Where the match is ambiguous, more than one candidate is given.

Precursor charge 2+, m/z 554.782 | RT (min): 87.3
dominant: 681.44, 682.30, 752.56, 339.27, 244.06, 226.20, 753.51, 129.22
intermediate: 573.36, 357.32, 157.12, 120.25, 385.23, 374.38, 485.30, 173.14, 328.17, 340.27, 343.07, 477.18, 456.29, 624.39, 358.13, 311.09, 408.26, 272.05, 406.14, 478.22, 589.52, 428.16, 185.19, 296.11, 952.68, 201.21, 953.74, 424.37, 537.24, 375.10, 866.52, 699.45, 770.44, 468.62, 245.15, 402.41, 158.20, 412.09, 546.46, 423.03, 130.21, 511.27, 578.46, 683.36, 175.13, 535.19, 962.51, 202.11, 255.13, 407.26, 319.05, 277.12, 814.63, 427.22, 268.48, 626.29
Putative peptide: [+43.0058]-LSLAGFAAC[+57.0215]R
Confidence in the match: 0.90
Elemental formula: C47H77N15O14S
Calculated monoisotopic mass: 1107.5495 Da
Bond coverage: 8 of 9
Measured neutral mass: 1107.549 Da
Residues whose order the peaks leave open: A8-C9
Interpreted peaks:
| m/z | ion |
|---|---|
| 120.25 | Imm-F |
| 129.22 | a1 |
| 157.12 | b1 |
| 175.13 | y1 |
| 226.20 | b2-H2O |
| 244.06 | b2 |
| 339.27 | b3-H2O |
| 357.32 | b3 |
| 406.14 | y3 |
| 428.16 | b4 |
| 477.18 | y4 |
| 485.30 | b5 |
| 624.39 | y5 |
| 681.44 | y6 |
| 752.56 | y7 |
| 952.68 | y9 |

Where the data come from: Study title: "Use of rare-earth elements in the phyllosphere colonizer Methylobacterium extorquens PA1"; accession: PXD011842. Species: Methylorubrum extorquens PA1. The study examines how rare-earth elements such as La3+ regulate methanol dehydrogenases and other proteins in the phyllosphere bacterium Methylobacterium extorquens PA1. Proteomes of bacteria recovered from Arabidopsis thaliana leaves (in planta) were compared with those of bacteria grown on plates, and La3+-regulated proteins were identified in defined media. Sample details: strain: PA1; material: bacterial cells. Protein digestion was performed with trypsin. Mass spectrometer Orbitrap Fusion, fragmentation HCD. Expect fragment mass errors of up to 0.5 m/z.